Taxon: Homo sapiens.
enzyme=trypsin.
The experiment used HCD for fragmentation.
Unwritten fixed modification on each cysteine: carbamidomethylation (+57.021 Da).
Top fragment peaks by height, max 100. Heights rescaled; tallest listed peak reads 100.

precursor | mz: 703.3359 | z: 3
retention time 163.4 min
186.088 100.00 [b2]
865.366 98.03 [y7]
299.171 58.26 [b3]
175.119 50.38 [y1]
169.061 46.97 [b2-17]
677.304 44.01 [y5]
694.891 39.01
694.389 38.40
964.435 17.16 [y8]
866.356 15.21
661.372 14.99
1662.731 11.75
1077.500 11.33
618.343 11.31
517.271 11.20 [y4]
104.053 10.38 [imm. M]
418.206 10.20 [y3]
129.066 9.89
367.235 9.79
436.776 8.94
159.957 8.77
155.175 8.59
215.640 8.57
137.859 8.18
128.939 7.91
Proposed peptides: {"GQLITGM[+15.9949]DQALVGMCVNER": "99%"}
Molecular formula: C85H146N26O30S3
Calculated monoisotopic mass: 2106.9860 Da
Mass error: -0.1 ppm
Share of listed intensity explained: 68%
Cleavages seen: 8 of 18
Order not fixed by the main ion series: G1-Q2, I4-L11, G13-M14, N17-E18